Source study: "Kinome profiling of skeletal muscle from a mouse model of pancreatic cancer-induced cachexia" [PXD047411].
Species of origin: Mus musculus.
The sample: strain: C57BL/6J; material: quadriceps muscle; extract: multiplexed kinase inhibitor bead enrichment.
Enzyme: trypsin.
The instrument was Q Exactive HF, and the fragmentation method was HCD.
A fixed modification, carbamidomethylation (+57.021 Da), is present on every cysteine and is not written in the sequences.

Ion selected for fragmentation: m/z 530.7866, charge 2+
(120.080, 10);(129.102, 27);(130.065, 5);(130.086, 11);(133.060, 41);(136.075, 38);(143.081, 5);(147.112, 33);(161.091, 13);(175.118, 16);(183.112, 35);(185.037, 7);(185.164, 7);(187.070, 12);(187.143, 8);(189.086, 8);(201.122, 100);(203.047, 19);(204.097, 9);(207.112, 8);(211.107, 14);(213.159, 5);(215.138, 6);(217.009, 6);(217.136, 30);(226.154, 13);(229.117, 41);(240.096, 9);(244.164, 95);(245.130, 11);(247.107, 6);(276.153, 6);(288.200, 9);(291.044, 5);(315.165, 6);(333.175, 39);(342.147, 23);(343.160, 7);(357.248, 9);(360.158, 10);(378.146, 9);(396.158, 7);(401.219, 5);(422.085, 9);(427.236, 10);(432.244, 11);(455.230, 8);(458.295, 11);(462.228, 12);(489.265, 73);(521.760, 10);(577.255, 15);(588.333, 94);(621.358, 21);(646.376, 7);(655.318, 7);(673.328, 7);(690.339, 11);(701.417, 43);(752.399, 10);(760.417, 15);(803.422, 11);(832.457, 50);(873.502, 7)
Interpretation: EVMIVGVGEK
Reliability: 0.99
Other possibilities: none
Mods: none
Formula: C46H81N11O15S
Explained intensity: 54%
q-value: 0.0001
Residues whose order the peaks leave open: E1-V2
Interpreted peaks: 201.122: a2 | 588.333: y6 | 489.265: y5 | 832.457: y8 | 701.417: y7 | 229.117: b2 | 333.175: y3 | 147.112: y1 | 217.136: internal MI-CO | 129.102: y1-H2O | 342.147: b3-H2O | 211.107: b2-H2O | 187.070: internal GE | 130.086: y1-NH3 | 245.130: internal MI | 432.244: y4 | 360.158: b3 | 455.230: b4-H2O | 343.160: internal GVGE | 185.164: internal IV-CO | 276.153: y2 | 315.165: y3-H2O | 401.219: internal MIVG | 213.159: internal IV